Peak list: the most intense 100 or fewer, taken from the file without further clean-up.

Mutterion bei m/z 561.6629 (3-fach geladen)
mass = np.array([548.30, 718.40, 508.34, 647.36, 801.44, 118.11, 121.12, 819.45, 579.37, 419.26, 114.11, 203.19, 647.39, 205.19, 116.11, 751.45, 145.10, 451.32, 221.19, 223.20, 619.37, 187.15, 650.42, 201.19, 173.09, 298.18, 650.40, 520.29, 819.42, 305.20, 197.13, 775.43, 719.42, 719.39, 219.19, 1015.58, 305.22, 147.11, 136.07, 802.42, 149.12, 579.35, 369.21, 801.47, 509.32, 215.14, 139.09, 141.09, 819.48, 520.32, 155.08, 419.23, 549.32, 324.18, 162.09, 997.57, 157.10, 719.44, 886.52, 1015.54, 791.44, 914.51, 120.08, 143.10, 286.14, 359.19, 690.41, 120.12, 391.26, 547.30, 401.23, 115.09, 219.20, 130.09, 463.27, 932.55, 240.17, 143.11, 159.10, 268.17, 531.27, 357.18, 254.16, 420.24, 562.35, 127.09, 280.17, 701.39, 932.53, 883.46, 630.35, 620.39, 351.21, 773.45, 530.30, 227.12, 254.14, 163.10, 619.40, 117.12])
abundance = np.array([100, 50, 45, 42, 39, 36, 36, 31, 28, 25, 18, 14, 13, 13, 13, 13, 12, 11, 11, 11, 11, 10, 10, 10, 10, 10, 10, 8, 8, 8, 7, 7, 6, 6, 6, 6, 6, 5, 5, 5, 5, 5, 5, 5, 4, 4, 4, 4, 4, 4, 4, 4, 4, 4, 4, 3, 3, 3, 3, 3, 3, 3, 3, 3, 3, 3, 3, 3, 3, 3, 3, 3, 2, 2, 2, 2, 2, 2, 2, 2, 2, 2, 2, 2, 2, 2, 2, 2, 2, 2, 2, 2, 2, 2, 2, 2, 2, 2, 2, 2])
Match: (+304.21)-NEVATLTAAGK(+304.21) - 0.99
Mods: an iTRAQ 8-plex tag on the N-terminus and an iTRAQ 8-plex tag on K11; Formula: C59[13C]14H127N19[15N]2O23; Theoretical neutral mass: 1681.9824 Da; Precursor error: -9.2 ppm; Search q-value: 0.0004; From protein: ATP synthase subunit gamma (ATP5F1C, A0ABI7YGW2); Position in protein: 116-126; Neutral mass: 1681.967 Da; Residues whose order the peaks leave open: none
Peak identities:
m/z 451.32: y1
m/z 508.34: y2
m/z 579.37: y3
m/z 650.42: y4
m/z 751.45: y5
m/z 419.26: b1
m/z 548.30: b2
m/z 647.36: b3
m/z 718.40: b4
m/z 819.45: b5
m/z 932.53: b6
m/z 531.27: b2-NH3
m/z 630.35: b3-NH3
m/z 801.44: b5-H2O
m/z 802.42: b5-NH3
m/z 914.51: b6-H2O
m/z 1015.58: b7-H2O
m/z 391.26: a1
m/z 520.29: a2
m/z 619.37: a3
m/z 690.41: a4
m/z 215.14: internal TL
m/z 114.11: tag reporter
m/z 116.11: tag reporter
m/z 117.12: tag reporter
m/z 118.11: tag reporter
m/z 120.12: tag reporter
m/z 121.12: tag reporter

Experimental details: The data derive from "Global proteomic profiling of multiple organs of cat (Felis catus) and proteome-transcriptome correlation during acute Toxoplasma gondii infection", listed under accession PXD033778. This one is from Felis catus. Conditions of this sample: time: 7 days post-infection. Enzymatic digestion was performed using trypsin. The instrument was TripleTOF 5600.